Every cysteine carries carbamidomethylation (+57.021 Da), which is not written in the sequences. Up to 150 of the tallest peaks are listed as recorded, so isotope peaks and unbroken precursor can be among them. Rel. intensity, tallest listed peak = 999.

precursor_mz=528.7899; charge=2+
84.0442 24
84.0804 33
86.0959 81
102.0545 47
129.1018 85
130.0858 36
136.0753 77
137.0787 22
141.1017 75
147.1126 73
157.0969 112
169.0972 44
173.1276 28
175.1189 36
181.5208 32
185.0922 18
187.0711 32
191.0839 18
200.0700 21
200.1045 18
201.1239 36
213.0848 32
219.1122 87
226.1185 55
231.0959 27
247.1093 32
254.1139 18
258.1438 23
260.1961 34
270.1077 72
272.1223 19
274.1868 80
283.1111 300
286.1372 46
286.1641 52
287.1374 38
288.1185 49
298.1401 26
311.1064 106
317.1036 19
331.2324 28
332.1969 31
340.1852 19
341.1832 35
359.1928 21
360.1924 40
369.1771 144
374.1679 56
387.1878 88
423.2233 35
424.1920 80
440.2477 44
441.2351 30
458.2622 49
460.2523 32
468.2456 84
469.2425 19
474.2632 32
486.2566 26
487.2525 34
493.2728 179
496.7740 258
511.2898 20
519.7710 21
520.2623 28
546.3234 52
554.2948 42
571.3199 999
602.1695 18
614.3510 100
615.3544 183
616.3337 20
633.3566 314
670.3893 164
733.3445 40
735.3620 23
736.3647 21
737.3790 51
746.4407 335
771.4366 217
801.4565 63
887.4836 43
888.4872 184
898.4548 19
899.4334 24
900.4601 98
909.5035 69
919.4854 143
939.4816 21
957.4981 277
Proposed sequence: VGETVPAEVR
Est. probability: 99%
Modified residues: none; Monoisotopic mass: 1055.5611 Da; Share of listed intensity explained: 40%; Bond coverage: 8 of 9; Organism: Toxoplasma gondii; Precursor neutral mass: 1055.565 Da
Annotated peaks:
175.1189,y1
274.1868,y2
474.2632,y4
571.3199,y5
286.1641,y5++
670.3893,y6
771.4366,y7
957.4981,y9
157.0969,b2
286.1372,b3
387.1878,b4
486.2566,b5
554.2948,y5-NH3
939.4816,y9-H2O
369.1771,b4-H2O
468.2456,b5-H2O
129.1018,a2
258.1438,a3
359.1928,a4
458.2622,a5
270.1077,GET-H2O internal
288.1185,GET internal
298.1401,PAE internal
84.0442,immonium E-H2O
102.0545,immonium E

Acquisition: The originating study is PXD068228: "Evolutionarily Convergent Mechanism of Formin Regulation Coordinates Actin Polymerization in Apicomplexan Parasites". Sample organism: Toxoplasma gondii ME49. Recorded for this sample: strain: ME49; extract: in-gel tryptic digest. Proteins were digested with trypsin. What were the spectra measured on? Orbitrap Eclipse.